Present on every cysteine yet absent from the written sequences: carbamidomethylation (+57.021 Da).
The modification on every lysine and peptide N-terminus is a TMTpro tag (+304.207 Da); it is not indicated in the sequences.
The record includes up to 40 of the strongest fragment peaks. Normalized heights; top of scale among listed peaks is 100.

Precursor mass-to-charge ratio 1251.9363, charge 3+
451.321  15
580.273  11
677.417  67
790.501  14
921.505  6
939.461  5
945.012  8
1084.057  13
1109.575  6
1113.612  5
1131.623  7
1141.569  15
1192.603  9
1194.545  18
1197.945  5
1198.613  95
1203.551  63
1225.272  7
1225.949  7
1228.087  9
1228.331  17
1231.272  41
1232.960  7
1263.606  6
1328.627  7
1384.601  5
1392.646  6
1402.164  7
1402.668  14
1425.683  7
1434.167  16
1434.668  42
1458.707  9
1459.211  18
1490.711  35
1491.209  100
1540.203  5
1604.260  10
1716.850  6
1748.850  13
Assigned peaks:
y1	451.32
y3	677.42
y4	790.50
b5	921.51
y7-H3PO4	1131.62
y10-H3PO4	1490.71
Peptide: M[+15.9949]NEIIQNEYKYDDEDEET[+79.9663]IPEK
Confidence: 0.85
Other possibilities: another sequence or form 0.15
Modifications: oxidation on M1 and phosphorylation on T18; Formula: C141[13C]21H253N30[15N]6O60PS; Monoisotopic mass: 3752.7838 Da; Bond coverage: 4 of 21; Source protein: Pantothenate transporter (PF3D7_0206200, O96156); Location: 540-561; Organism: Plasmodium falciparum

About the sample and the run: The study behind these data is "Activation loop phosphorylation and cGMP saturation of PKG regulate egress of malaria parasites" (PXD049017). The analysed material came from Plasmodium falciparum 3D7. Experimental condition: strain: 3D7; material: schizonts; treatment: compound 2 for 2 h then washout for 15 min; extract: phosphopeptides (SMOAC TiO2 and Fe-NTA), high pH reversed-phase fraction; tmt mix: PKG-GFP control, pkg T695A and pkg T695E lines (rapamycin treated), 3 biological x 2 technical replicates; fraction: 4. The proteins had been digested by trypsin. Mass spectrometer Orbitrap Eclipse, fragmentation CID.